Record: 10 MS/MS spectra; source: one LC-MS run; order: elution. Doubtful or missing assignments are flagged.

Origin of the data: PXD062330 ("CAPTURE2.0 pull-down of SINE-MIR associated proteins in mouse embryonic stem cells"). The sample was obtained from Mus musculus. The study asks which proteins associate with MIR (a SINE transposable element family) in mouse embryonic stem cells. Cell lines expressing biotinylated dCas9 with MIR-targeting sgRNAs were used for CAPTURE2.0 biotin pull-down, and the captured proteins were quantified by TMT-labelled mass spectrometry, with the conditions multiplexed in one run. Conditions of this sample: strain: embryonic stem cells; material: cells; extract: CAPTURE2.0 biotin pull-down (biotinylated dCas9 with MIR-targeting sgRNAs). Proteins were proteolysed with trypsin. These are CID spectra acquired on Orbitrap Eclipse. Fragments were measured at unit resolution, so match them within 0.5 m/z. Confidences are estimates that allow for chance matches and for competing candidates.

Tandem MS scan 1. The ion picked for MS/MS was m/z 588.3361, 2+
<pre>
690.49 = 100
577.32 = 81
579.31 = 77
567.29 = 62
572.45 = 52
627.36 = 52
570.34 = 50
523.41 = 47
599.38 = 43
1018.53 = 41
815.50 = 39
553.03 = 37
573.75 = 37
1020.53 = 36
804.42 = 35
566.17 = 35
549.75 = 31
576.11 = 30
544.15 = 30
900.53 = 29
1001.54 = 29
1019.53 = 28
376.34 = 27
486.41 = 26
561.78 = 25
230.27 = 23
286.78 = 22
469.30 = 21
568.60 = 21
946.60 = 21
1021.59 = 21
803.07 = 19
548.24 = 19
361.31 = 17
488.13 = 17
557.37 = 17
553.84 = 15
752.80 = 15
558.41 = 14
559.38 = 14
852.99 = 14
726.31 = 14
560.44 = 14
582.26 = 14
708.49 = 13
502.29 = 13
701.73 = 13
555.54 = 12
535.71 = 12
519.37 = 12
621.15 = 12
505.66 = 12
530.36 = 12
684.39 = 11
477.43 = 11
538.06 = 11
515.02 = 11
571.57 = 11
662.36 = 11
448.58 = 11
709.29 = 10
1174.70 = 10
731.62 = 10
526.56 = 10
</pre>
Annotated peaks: 361.31 = b_1 | 469.30 = y_4-NH3 | 486.41 = y_4 | 577.32 = b_3 | 579.31 = parent-H2O^2+ | 599.38 = y_5 | 662.36 = a_4 | 690.49 = b_4 | 815.50 = y_7 | 900.53 = b_6 | 1001.54 = b_7
Peptide candidates:
1. [+229.1629]-MSEIPLTR, 99%
Modifications: a TMT 6/10/11-plex tag on the N-terminus; Bond coverage: 5 of 7; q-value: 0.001; Measured neutral mass: 1174.658 Da

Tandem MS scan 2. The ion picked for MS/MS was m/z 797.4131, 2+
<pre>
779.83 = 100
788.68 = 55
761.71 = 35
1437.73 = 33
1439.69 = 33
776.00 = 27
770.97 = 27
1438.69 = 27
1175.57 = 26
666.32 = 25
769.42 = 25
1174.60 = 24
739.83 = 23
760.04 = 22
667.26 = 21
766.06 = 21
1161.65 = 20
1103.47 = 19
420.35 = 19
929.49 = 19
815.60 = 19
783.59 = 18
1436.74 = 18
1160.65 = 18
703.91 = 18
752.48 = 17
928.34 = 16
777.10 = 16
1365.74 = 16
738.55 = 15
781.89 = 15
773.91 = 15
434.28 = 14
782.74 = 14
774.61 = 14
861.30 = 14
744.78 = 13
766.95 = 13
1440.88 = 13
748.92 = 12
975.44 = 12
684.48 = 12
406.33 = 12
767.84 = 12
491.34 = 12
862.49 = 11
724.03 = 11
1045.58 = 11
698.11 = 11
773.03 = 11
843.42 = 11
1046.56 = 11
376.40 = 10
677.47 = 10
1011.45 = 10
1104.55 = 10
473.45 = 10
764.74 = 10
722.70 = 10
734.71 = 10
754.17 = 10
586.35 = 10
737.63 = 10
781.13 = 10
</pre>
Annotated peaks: 406.33 = a_2 | 420.35 = y_4 | 434.28 = b_2 | 491.34 = b_3 | 774.61 = b_5 | 788.68 = parent-H2O^2+ | 843.42 = b_6-H2O | 861.30 = b_6 | 1045.58 = b_8 | 1103.47 = y_10 | 1104.55 = y_10 iso1 | 1160.65 = y_11 | 1174.60 = b_9
Peptide candidates:
1. [+229.1629]-GFGPWSLAEASSR, 90%
Modifications: a TMT 6/10/11-plex tag on the N-terminus; Bond coverage: 6 of 12; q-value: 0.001; Measured neutral mass: 1592.812 Da

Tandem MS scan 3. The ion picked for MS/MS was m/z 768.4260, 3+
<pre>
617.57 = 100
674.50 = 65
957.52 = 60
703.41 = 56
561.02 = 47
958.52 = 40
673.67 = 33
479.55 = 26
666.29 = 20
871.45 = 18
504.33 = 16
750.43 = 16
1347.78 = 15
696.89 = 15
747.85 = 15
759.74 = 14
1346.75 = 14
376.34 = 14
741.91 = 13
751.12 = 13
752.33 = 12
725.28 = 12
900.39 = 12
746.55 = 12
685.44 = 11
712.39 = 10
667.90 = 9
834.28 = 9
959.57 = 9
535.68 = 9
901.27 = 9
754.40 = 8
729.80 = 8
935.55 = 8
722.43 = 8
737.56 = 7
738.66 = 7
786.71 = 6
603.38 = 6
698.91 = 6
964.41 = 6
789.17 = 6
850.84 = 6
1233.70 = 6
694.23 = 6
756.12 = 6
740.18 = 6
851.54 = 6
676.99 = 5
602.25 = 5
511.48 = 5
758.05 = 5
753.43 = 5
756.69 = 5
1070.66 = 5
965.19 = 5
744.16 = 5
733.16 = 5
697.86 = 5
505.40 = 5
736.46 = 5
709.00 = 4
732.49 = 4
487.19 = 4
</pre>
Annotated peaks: 376.34 = y_1 | 479.55 = y_7^2+ | 504.33 = y_2 | 505.40 = y_2 iso1 | 561.02 = b_9^2+ | 603.38 = y_3 | 617.57 = b_10^2+ | 673.67 = b_11^2+ | 674.50 = y_4 | 722.43 = b_12^2+ | 744.16 = y_12^2+ | 758.05 = b_13^2+ | 900.39 = b_16^2+ | 957.52 = y_7 | 958.52 = y_7 iso1 | 1070.66 = y_8 | 1233.70 = b_10 | 1346.75 = b_11
Peptide candidates:
1. [+229.1629]-ENSEGAFGVLLPADAVQK[+229.1629], 99%
Modifications: a TMT 6/10/11-plex tag on the N-terminus and a TMT 6/10/11-plex tag on K18; Bond coverage: 10 of 17; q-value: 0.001; Measured neutral mass: 2302.256 Da

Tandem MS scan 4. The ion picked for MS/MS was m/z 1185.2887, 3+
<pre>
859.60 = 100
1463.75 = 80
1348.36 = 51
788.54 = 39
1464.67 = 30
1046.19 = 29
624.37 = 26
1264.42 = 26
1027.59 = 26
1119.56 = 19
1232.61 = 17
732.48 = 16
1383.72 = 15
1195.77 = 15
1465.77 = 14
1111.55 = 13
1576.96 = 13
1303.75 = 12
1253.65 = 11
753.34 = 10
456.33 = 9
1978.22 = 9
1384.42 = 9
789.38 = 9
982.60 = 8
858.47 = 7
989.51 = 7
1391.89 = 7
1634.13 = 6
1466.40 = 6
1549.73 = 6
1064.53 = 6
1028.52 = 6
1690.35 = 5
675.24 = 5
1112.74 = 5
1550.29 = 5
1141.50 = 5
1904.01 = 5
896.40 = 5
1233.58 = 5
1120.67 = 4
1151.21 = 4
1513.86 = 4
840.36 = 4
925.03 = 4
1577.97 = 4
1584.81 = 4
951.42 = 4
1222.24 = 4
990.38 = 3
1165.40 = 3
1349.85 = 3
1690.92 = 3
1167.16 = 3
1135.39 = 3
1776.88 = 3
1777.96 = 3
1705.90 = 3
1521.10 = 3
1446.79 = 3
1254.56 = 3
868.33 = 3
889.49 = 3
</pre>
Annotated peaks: 456.33 = y_4 | 624.37 = y_6 | 732.48 = y_14^2+ | 753.34 = y_7 | 788.54 = b_6 | 789.38 = b_6 iso1 | 859.60 = b_7 | 925.03 = b_17^2+ | 982.60 = y_9 | 989.51 = b_18^2+ | 1027.59 = b_9 | 1028.52 = b_9 iso1 | 1046.19 = b_19^2+ | 1111.55 = y_10 | 1112.74 = y_10 iso1 | 1151.21 = b_21^2+ | 1195.77 = b_11 | 1222.24 = b_23^2+ | 1253.65 = y_12 | 1254.56 = y_12 iso1 | 1264.42 = y_24^2+ | 1348.36 = y_26^2+ | 1383.72 = y_27^2+ | 1391.89 = b_13 | 1446.79 = y_14-NH3 | 1463.75 = y_14 | 1464.67 = y_14 iso1 | 1549.73 = b_29^2+ | 1576.96 = y_15 | 1577.97 = y_15 iso1 | 1690.35 = b_32^2+ | 1705.90 = y_16 | 1776.88 = y_17 | 1978.22 = b_18
Peptide candidates:
1. [+229.1629]-SSLSALAPAPAPVEQEAELPLAAENDEPAPALR, 99%
Modifications: a TMT 6/10/11-plex tag on the N-terminus; Bond coverage: 16 of 32; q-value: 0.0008; Measured neutral mass: 3552.844 Da

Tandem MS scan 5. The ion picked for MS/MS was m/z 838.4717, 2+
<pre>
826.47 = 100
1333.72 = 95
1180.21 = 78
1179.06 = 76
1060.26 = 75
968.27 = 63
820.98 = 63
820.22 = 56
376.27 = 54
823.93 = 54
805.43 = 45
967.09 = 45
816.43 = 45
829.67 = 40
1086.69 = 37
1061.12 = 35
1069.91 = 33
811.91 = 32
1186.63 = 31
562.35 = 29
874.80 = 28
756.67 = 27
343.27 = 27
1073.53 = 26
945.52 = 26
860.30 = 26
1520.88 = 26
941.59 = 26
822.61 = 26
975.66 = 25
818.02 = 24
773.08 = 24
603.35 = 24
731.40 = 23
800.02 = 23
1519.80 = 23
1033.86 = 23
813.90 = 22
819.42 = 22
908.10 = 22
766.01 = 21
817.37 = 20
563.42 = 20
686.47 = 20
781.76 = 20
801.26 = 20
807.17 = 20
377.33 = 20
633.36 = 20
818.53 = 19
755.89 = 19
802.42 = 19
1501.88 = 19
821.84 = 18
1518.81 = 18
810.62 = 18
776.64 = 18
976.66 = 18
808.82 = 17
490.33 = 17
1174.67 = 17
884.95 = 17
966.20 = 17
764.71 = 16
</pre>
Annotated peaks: 343.27 = b_1 | 490.33 = b_2 | 603.35 = b_3 | 731.40 = b_4 | 816.43 = y_6 | 817.37 = y_6 iso1 | 829.67 = parent-H2O^2+ | 945.52 = y_7 | 1073.53 = y_8 | 1174.67 = b_7 | 1186.63 = y_9 | 1333.72 = y_10 | 1501.88 = b_10
Peptide candidates:
1. [+229.1629]-IFLQEWQVVER, 99%
Modifications: a TMT 6/10/11-plex tag on the N-terminus; Bond coverage: 7 of 10; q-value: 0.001; Measured neutral mass: 1674.929 Da

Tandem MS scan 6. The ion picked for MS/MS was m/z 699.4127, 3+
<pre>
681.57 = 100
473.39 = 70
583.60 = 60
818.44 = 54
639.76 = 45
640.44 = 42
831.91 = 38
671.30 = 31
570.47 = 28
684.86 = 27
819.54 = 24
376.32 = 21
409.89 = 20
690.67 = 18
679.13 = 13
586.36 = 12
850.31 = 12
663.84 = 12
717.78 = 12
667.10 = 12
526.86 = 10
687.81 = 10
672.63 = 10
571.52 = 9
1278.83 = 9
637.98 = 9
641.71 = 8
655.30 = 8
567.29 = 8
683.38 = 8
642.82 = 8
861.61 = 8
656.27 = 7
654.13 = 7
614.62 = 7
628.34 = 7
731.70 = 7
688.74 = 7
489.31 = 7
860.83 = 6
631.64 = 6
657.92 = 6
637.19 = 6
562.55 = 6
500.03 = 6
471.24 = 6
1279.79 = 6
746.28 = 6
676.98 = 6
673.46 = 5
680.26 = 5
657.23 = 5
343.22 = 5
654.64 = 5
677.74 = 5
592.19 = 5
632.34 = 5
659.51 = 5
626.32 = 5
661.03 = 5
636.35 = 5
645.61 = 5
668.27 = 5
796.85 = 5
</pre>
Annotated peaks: 376.32 = y_1 | 409.89 = y_5^2+ | 526.86 = b_8^2+ | 583.60 = b_9^2+ | 592.19 = y_3 | 639.76 = b_10^2+ | 818.44 = y_5 | 819.54 = y_5 iso1 | 1278.83 = b_10 | 1279.79 = b_10 iso1
Peptide candidates:
1. [+229.1629]-DLLPVAVDILPESEK[+229.1629], 90%
Modifications: a TMT 6/10/11-plex tag on the N-terminus and a TMT 6/10/11-plex tag on K15; Bond coverage: 5 of 14; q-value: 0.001; Measured neutral mass: 2095.216 Da

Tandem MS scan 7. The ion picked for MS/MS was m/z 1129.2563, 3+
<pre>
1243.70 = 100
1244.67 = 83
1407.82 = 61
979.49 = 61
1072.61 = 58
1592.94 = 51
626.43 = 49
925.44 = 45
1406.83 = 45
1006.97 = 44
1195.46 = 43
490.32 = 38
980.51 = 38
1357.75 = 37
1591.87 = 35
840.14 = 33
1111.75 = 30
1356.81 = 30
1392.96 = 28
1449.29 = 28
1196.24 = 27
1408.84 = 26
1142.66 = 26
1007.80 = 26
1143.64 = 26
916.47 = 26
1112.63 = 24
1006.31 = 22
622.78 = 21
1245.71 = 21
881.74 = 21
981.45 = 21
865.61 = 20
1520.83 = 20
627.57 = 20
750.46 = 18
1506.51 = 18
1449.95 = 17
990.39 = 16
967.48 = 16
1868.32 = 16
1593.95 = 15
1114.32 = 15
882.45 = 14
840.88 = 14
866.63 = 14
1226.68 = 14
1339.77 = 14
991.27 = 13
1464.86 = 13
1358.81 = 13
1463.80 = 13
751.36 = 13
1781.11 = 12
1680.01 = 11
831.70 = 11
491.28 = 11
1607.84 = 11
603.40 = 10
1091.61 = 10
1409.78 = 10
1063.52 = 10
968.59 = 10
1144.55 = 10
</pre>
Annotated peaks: 490.32 = y_2 | 491.28 = y_2 iso1 | 603.40 = y_3 | 626.43 = b_4 | 627.57 = b_4 iso1 | 750.46 = y_4 | 840.14 = b_13^2+ | 865.61 = y_5 | 866.63 = y_5 iso1 | 967.48 = b_7 | 968.59 = b_7 iso1 | 979.49 = y_6 | 980.51 = y_6 iso1 | 990.39 = y_15^2+ | 1142.66 = y_7 | 1195.46 = b_19-H2O^2+ | 1226.68 = y_8-NH3 | 1243.70 = y_8 or b_9 | 1339.77 = y_9-NH3 | 1356.81 = y_9 | 1406.83 = b_10 | 1463.80 = b_11 | 1464.86 = b_11 iso1 | 1591.87 = b_12
Peptide candidates:
1. [+229.1629]-LLGLPEDYLYGQSTSYLTYNDFINK[+229.1629], 99%
Modifications: a TMT 6/10/11-plex tag on the N-terminus and a TMT 6/10/11-plex tag on K25; Bond coverage: 13 of 24; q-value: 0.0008; Measured neutral mass: 3384.747 Da

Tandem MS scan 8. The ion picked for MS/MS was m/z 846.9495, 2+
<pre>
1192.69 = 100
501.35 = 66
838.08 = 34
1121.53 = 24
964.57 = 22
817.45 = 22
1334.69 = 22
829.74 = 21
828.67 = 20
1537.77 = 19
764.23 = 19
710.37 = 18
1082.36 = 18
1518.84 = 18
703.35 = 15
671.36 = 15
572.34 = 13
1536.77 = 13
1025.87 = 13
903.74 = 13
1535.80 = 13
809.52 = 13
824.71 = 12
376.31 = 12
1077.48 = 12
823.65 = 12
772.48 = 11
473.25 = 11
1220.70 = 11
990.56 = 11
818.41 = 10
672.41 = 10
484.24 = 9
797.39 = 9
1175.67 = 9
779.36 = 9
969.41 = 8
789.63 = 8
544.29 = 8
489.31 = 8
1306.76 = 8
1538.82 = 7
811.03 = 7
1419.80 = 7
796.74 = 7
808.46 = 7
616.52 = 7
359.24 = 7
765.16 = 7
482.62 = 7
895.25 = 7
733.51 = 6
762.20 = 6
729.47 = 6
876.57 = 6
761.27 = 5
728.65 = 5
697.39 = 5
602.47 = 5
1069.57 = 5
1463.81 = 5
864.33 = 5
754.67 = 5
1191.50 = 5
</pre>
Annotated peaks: 359.24 = b_1 | 473.25 = b_2 | 484.24 = y_4-NH3 | 501.35 = y_4 | 544.29 = a_3 | 572.34 = b_3 | 616.52 = y_5 | 703.35 = b_4 | 729.47 = y_6 | 817.45 = b_5 | 818.41 = b_5 iso1 | 838.08 = parent-H2O^2+ | 876.57 = y_7 | 964.57 = b_6 | 990.56 = y_8 | 1077.48 = b_7 | 1121.53 = y_9 | 1175.67 = b_8-NH3 | 1192.69 = b_8 | 1220.70 = y_10 | 1306.76 = b_9 | 1334.69 = y_11 | 1419.80 = b_10 | 1518.84 = b_11
Peptide candidates:
1. [+229.1629]-ENVMNFIDNLVR, 99%
Modifications: a TMT 6/10/11-plex tag on the N-terminus; Bond coverage: 11 of 11; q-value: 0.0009; Measured neutral mass: 1691.884 Da

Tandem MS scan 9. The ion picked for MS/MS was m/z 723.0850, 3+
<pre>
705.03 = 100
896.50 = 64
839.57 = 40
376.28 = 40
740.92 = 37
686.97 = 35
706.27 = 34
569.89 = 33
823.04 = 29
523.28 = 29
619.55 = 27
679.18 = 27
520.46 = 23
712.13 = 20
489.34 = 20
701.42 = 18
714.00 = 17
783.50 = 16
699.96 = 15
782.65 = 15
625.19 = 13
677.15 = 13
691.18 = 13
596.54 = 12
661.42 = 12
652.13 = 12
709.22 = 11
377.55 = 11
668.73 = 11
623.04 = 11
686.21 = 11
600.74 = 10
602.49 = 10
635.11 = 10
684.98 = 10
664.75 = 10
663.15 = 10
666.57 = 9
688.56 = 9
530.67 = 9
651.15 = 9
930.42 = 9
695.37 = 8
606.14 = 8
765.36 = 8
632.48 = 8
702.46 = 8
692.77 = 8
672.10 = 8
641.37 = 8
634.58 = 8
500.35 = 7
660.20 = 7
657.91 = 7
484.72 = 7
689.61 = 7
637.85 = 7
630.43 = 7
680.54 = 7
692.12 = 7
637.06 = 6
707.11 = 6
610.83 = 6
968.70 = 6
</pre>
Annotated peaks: 376.28 = y_1 | 484.72 = b_8^2+ | 489.34 = a_3 | 520.46 = b_9^2+ | 523.28 = y_2 | 569.89 = b_10^2+ | 619.55 = b_11^2+ | 630.43 = b_4 | 677.15 = b_12^2+ | 686.21 = y_3 | 823.04 = b_14^2+ | 896.50 = b_15^2+ | 930.42 = y_5 | 968.70 = b_8
Peptide candidates:
1. [+229.1629]-SSLLPAAVAVVDEYFK[+229.1629], 90%
Modifications: a TMT 6/10/11-plex tag on the N-terminus and a TMT 6/10/11-plex tag on K16; Bond coverage: 9 of 15; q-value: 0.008; Measured neutral mass: 2166.233 Da

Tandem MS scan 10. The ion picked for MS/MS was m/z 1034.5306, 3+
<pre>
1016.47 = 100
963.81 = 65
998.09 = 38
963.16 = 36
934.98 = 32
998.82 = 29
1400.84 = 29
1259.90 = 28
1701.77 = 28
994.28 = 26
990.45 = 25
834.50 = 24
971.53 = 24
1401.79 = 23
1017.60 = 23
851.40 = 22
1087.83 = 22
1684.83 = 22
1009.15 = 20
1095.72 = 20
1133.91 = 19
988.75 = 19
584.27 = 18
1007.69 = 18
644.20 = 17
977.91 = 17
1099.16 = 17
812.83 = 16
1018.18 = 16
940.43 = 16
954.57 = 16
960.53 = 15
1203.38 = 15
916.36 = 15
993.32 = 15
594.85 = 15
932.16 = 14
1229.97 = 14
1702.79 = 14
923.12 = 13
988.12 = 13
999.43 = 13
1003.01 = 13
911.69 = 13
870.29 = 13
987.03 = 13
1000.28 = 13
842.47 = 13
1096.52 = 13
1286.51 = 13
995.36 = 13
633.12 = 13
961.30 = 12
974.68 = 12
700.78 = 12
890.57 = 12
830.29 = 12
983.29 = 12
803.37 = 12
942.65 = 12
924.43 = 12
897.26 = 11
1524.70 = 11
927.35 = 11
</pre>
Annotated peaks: 584.27 = y_4 | 803.37 = y_13^2+ | 834.50 = b_5 | 851.40 = y_14^2+ | 940.43 = y_7 | 1203.38 = b_19^2+ | 1259.90 = b_20^2+ or y_21^2+ | 1400.84 = b_10 | 1401.79 = b_10 iso1 | 1701.77 = y_14 | 1702.79 = y_14 iso1
Peptide candidates:
1. [+229.1629]-QLISYPQEVIPTFDMAVNEIFFDR, 60%
2. something unlisted, 40%
Measured neutral mass: 3100.570 Da